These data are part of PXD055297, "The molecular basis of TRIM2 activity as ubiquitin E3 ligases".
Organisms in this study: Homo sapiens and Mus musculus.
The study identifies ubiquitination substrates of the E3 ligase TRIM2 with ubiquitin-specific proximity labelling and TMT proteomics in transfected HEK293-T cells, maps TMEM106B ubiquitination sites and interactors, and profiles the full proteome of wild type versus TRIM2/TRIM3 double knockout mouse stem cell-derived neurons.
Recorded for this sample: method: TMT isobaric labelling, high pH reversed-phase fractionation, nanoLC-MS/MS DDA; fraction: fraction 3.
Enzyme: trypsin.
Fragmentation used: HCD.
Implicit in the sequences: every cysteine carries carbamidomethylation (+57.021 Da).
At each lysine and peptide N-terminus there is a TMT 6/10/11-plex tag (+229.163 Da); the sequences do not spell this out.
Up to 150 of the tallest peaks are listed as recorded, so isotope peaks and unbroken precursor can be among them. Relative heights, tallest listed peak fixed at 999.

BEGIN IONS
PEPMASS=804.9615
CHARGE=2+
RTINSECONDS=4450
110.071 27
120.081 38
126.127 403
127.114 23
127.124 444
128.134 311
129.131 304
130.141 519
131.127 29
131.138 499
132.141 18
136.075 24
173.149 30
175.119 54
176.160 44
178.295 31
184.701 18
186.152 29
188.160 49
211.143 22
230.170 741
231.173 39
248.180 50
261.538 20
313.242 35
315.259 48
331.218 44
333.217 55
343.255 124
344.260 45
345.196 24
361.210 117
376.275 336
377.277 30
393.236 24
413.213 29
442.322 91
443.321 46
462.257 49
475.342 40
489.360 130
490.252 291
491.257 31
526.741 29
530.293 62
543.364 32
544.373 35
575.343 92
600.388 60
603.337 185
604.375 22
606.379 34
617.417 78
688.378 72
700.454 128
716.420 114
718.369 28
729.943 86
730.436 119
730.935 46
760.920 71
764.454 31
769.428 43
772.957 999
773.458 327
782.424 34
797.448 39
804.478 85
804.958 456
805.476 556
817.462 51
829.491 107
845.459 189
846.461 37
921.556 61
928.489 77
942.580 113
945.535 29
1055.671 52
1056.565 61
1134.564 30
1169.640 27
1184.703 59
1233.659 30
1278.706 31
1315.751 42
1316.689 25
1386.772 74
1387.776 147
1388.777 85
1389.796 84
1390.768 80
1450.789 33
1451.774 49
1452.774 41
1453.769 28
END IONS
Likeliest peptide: MEILEM(ox)QLK (secure, 99%)
Mods: oxidation on M6 | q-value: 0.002 | Taxon: Mus musculus
Ions assigned:
- 376.275: y1
- 489.360: y2
- 617.417: y3
- 764.454: y4
- 361.210: b1
- 490.252: b2
- 603.337: b3
- 716.420: b4
- 845.459: b5
- 600.388: y3-NH3
- 700.454: y4-CH4SO
- 829.491: y5-CH4SO
- 942.580: y6-CH4SO
- 1055.671: y7-CH4SO
- 1184.703: y8-CH4SO
- 1056.565: b7-CH4SO
- 1169.640: b8-CH4SO
- 333.217: a1
- 462.257: a2
- 575.343: a3
- 817.462: a5
- 772.957: p-CH4SO^2
- 804.958: p^2
- 230.170: cleaved tag
- 126.127: reporter
- 127.124: reporter
- 128.134: reporter
- 129.131: reporter
- 130.141: reporter
- 131.138: reporter
- 132.141: reporter 13C
- 231.173: cleaved tag 13C
- 377.277: y1 13C
- 491.257: b2 13C
- 773.458: p-CH4SO^2 13C
- 846.461: b5 13C